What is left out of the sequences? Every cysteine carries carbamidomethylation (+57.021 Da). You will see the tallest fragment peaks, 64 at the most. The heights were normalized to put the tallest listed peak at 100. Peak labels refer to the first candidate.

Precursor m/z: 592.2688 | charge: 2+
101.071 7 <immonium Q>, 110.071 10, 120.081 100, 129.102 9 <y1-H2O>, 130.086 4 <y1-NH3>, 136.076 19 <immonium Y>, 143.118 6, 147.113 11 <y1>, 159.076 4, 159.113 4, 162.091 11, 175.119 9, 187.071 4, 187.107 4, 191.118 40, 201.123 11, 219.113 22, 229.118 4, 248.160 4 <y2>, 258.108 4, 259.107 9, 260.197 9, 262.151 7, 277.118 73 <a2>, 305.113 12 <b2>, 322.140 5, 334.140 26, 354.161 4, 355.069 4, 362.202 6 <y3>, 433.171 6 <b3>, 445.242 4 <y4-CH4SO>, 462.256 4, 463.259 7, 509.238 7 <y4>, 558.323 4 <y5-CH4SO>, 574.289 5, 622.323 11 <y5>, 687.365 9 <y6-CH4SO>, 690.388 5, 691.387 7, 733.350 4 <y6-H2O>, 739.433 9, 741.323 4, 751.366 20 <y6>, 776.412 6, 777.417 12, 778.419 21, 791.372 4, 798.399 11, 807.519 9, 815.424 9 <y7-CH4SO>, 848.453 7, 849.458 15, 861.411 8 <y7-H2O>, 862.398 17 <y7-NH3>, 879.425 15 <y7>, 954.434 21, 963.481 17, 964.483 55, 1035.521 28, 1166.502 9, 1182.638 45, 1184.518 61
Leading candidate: [Delta:H(2)C(2)]-DYQELM[Oxidation]NTK
Estimated confidence: leaning
Competing matches: none

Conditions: Sample species: Nicotiana benthamiana. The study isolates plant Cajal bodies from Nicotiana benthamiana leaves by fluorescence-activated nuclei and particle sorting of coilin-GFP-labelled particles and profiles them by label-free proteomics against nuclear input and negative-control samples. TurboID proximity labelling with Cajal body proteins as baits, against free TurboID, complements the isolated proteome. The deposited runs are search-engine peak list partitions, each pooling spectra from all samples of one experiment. Conditions of this sample: material: leaf nuclear fractions and isolated Cajal bodies; extract: fluorescence-activated sorted nuclei and particles, crosslink reversed; method: label-free, Orbitrap Exploris 480, top20 HCD; pooled peak list. Digest: trypsin. Charge deconvolution was applied to those fragments whose charge was readable.